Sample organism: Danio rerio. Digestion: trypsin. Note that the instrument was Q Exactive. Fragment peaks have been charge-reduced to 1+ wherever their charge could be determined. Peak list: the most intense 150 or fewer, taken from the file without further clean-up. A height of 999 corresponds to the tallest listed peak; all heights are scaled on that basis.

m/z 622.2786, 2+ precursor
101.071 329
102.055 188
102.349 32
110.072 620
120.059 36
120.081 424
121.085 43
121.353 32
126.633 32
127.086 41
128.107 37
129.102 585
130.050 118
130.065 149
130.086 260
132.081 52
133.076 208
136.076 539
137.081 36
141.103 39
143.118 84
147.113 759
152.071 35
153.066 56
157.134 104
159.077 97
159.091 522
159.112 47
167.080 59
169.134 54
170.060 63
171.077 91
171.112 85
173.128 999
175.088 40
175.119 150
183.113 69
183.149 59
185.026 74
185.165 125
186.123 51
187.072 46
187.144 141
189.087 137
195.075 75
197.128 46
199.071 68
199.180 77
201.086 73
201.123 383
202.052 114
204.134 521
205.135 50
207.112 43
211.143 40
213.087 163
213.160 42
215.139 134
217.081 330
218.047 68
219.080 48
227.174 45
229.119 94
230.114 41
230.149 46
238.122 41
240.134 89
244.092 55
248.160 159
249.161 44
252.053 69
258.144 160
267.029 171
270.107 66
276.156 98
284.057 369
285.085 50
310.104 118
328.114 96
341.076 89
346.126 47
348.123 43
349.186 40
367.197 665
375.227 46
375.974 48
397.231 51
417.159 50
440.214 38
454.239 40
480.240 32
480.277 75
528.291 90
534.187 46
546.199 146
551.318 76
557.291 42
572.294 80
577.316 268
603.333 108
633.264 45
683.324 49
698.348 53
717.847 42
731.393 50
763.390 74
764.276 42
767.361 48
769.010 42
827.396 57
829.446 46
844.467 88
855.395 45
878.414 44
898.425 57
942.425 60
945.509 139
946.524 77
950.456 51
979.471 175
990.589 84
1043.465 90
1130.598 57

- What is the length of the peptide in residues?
  Its length is 11 residues.

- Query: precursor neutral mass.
  Subtract 1.00728 from the m/z and multiply the result by 2: 1242.543 Da.

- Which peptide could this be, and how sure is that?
  (ac)-STDAEM(ox)AIYGK
Confidence: secure, 99%

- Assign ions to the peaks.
  102.055: a1
129.102: y1-H2O
130.050: b1
130.086: y1-NH3
136.076: Imm-Y
137.081: Imm-Y M+1
147.113: y1
186.123: y2-H2O
204.134: y2
205.135: y2 M+1
213.087: b2-H2O
328.114: b3-H2O
346.126: b3
348.123: AEM(ox) internal
349.186: y3-H2O
367.197: y3
417.159: b4
480.277: y4
546.199: b5
551.318: y5
698.348: y6
764.276: b7
827.396: y7
898.425: y8

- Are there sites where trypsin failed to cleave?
  The peptide contains none.

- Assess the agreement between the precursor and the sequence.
  The calculated m/z equals 622.2792; accordingly, the error equals -0.9 ppm.

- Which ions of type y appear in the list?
  y1, y2, y3, y4, y5, y6, y7 and y8.

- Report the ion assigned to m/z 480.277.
  The identity of the m/z 480.277 peak is y4: the last 4 residues (IYGK), charge 1+.